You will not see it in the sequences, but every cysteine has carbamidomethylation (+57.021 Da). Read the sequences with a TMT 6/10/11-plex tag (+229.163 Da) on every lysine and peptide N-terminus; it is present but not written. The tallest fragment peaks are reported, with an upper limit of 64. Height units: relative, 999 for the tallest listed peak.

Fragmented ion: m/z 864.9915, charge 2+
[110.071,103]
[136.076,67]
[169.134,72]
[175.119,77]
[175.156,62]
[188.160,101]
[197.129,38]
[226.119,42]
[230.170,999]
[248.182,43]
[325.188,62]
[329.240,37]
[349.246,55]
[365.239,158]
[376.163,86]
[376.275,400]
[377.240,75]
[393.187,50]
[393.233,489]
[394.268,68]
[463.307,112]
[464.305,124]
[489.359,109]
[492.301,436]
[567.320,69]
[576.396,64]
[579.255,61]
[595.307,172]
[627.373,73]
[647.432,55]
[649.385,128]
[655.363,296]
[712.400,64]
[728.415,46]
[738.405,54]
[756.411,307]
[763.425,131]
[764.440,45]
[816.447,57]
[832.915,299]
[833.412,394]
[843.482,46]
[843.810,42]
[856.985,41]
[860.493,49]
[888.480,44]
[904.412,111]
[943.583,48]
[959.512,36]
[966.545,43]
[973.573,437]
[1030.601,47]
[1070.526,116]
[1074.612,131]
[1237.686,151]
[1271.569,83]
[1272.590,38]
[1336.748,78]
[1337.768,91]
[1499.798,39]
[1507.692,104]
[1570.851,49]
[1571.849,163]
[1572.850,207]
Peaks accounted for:
mz,ion
136.076,imm(Y)
230.170,whole tag
325.188,int. PLN
365.239,a1
376.275,y1
393.233,b1
464.305,a2
489.359,y2
492.301,b2
627.373,a3
649.385,y3
655.363,b3
728.415,a4
738.405,b4-H2O
756.411,b4
763.425,y4
966.545,b6
973.573,y6
1074.612,y7
1237.686,y8
1336.748,y9
Peptide: YVYTPLNCLK, probability 0.99
Modified residues: only the fixed ones | Calculated mass: 1727.9686 Da | From protein: Protection of telomeres protein 1 (POT1, P62597) | Protein positions: 153-162 | Protein's organism: Gallus gallus

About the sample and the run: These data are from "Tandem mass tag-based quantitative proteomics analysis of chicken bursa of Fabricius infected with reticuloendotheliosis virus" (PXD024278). Organism(s): Gallus gallus. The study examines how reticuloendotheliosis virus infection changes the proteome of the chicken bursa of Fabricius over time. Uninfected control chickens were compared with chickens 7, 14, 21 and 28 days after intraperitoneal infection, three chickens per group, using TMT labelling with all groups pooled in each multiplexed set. The enzyme used for digestion was trypsin. The instrument in this experiment was Q Exactive Plus; ions were fragmented by HCD.